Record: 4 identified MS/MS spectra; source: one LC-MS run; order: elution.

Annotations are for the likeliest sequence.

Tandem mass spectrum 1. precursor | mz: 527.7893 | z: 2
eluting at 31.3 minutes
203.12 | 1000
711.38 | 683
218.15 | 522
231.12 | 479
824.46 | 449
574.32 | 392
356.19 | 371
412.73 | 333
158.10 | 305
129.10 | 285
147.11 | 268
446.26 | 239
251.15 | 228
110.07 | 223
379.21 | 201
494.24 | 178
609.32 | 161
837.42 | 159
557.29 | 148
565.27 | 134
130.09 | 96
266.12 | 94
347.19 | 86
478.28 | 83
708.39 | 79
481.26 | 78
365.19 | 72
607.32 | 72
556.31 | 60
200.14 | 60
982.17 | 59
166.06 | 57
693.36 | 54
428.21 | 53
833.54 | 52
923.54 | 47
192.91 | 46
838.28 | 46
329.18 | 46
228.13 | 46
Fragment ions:
m/z 110.07: Imm-H
m/z 129.10: y1-H2O
m/z 130.09: y1-NH3
m/z 147.11: y1
m/z 200.14: y2-H2O
m/z 203.12: a2
m/z 218.15: y2
m/z 228.13: internal QV
m/z 231.12: b2
m/z 251.15: internal IH
m/z 266.12: internal HQ
m/z 329.18: y3-H2O
m/z 356.19: y6(2+)
m/z 365.19: internal HQV
m/z 379.21: internal IHQ
m/z 412.73: y7(2+)
m/z 446.26: y4
m/z 478.28: internal VIHQ
m/z 481.26: b4
m/z 494.24: internal HQVE
m/z 556.31: y5-H2O
m/z 557.29: y5-NH3
m/z 574.32: y5
m/z 609.32: b5
m/z 693.36: y6-H2O
m/z 708.39: b6
m/z 711.38: y6
m/z 824.46: y7
m/z 837.42: b7
m/z 923.54: y8
Matches:
  MVIHQVEAK | 99%
Elemental formula: C46H79N13O13S

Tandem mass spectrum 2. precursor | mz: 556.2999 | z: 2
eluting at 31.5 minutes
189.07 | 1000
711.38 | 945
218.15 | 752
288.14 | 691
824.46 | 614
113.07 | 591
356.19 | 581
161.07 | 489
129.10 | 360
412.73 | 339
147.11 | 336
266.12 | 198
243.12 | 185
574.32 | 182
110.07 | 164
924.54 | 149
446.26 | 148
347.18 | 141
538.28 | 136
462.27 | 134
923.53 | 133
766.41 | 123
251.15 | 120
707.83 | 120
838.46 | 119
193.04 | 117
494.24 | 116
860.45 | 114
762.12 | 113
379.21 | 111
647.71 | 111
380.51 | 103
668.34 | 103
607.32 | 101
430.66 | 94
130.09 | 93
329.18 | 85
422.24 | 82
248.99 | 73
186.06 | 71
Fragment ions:
m/z 110.07: Imm-H
m/z 129.10: y1-H2O
m/z 130.09: y1-NH3
m/z 147.11: y1
m/z 161.07: a2
m/z 189.07: b2
m/z 218.15: y2
m/z 251.15: internal IH
m/z 266.12: internal HQ
m/z 288.14: b3
m/z 329.18: y3-H2O
m/z 356.19: y6(2+)
m/z 379.21: internal IHQ
m/z 412.73: y7(2+)
m/z 446.26: y4
m/z 462.27: y8(2+)
m/z 494.24: internal HQVE
m/z 538.28: b5
m/z 574.32: y5
m/z 711.38: y6
m/z 824.46: y7
m/z 923.53: y8
m/z 924.54: y8+i
Matches:
  GMVIHQVEAK | 99%
Elemental formula: C48H82N14O14S

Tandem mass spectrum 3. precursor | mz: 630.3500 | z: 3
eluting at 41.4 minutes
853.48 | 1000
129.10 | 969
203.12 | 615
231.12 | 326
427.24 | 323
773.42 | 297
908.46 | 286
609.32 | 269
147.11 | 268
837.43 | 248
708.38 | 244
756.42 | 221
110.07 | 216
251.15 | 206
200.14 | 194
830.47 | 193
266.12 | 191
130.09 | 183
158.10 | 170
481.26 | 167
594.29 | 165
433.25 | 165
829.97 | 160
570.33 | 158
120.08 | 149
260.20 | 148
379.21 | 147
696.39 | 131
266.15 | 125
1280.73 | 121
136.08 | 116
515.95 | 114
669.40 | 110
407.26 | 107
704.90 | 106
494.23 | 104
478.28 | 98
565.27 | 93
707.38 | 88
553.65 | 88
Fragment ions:
m/z 110.07: Imm-H
m/z 120.08: Imm-F
m/z 129.10: y1-H2O
m/z 130.09: y1-NH3
m/z 136.08: Imm-Y
m/z 147.11: y1
m/z 200.14: internal AK
m/z 203.12: a2
m/z 231.12: b2
m/z 251.15: internal IH
m/z 260.20: y2
m/z 266.12: internal HQ
m/z 379.21: internal IHQ
m/z 407.26: y3
m/z 427.24: y7(2+)
m/z 478.28: internal VIHQ
m/z 481.26: b4
m/z 494.23: internal HQVE
m/z 515.95: y13(3+)
m/z 553.65: y14(3+)
m/z 570.33: y4
m/z 594.29: internal PSVYF
m/z 609.32: b5
m/z 669.40: y5
m/z 696.39: y12-NH3(2+)
m/z 704.90: y12(2+)
m/z 707.38: internal PSVYFI
m/z 708.38: b6
m/z 756.42: y6
m/z 773.42: y13(2+)
m/z 829.97: y14(2+)
m/z 830.47: y14(2+)+i
m/z 837.43: b7
m/z 853.48: y7
m/z 908.46: b8
m/z 1280.73: y11
Matches:
  MVIHQVEAKPSVYFIK | 99%
Elemental formula: C89H141N21O22S

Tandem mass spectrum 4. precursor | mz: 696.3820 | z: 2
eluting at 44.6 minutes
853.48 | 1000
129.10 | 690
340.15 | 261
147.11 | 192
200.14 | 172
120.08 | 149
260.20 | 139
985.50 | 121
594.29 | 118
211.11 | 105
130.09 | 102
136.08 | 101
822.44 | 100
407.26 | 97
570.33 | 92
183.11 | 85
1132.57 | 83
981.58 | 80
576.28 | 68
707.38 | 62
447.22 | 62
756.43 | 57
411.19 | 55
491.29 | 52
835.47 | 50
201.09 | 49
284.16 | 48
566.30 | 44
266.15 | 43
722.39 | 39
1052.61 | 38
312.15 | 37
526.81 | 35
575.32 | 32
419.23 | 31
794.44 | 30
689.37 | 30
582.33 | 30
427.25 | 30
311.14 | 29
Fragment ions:
m/z 120.08: Imm-F
m/z 129.10: y1-H2O
m/z 130.09: y1-NH3
m/z 136.08: Imm-Y
m/z 147.11: y1
m/z 183.11: a2
m/z 200.14: internal AK
m/z 201.09: internal EA
m/z 211.11: b2
m/z 260.20: y2
m/z 266.15: internal PSV-H2O
m/z 284.16: internal PSV
m/z 311.14: internal YF
m/z 312.15: a3
m/z 340.15: b3
m/z 407.26: y3
m/z 411.19: b4
m/z 427.25: y7(2+)
m/z 447.22: internal PSVY
m/z 491.29: y8(2+)
m/z 526.81: y9(2+)
m/z 570.33: y4
m/z 582.33: y10-H2O(2+)
m/z 594.29: internal PSVYF
m/z 707.38: internal PSVYFI
m/z 756.43: y6
m/z 794.44: a8
m/z 822.44: b8
m/z 835.47: y7-H2O
m/z 853.48: y7
m/z 981.58: y8
m/z 985.50: b9
m/z 1052.61: y9
m/z 1132.57: b10
Matches:
  (pyro)-QVEAKPSVYFIK | 99%
Elemental formula: C67H102N14O18

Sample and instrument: Organism: Homo sapiens. Fragmentation by HCD.